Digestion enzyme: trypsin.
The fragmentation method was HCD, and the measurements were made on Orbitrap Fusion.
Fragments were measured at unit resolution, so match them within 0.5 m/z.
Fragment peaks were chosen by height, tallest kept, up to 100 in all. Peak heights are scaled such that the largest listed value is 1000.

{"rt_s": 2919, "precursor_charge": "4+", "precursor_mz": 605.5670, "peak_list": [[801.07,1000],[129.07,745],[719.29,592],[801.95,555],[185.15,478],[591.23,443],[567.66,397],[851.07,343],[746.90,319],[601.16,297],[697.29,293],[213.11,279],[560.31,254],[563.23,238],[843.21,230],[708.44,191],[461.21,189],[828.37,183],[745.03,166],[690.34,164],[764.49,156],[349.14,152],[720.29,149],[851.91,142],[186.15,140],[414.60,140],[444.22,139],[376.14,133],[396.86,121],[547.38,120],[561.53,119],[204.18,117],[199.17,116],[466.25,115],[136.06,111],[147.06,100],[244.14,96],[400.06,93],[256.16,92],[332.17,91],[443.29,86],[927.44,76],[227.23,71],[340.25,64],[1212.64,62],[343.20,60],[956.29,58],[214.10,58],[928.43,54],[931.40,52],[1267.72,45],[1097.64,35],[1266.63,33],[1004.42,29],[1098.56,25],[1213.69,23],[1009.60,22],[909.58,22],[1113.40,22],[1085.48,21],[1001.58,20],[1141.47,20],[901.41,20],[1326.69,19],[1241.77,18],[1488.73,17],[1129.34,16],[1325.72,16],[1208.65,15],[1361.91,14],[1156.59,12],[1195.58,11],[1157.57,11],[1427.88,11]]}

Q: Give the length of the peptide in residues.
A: Residues: 21.

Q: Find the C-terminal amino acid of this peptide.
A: Lysine, symbol K.

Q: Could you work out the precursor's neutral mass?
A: 2418.239 Da, obtained as 4 × (m/z − 1.00728).

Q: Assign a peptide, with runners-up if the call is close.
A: RDATFKPDYLDGLVMHVEKGK (confidence 0.99)

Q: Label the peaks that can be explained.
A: 129.07 is a1 or y1-H2O, 719.29 is b6, 591.23 is b5, 567.66 is y15 3+, 851.07 is y15 2+, 746.90 is b13 2+, 601.16 is precursor-H2O 4+, 697.29 is y6, 560.31 is y5, 563.23 is a5, 461.21 is y4, 828.37 is y7, 745.03 is y13 2+, 690.34 is b12 2+, 349.14 is y6 2+, 720.29 is b6 isotope, 414.60 is y7 2+, 444.22 is b4 or y4-NH3, 204.18 is y2, 466.25 is b8 2+, 136.06 is Y immonium, 147.06 is y1, 244.14 is a2, 332.17 is y3, 443.29 is y4-H2O, 927.44 is y8, 1212.64 is y11, 343.20 is b3, 928.43 is y8 isotope, 931.40 is b8, 1097.64 is y10, 1098.56 is y10 isotope, 1213.69 is y11 isotope, 909.58 is y8-H2O, 1488.73 is y13, 1325.72 is y12

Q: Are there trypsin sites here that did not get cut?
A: 2 missed, following R1 and K19.

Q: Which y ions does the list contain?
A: y1, y2, y3, y4, y5, y6, y7, y8, y10, y11, y12, y13 and y15.

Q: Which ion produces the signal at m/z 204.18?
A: What appears at m/z 204.18 is y2, namely the last 2 residues (GK), charge 1+.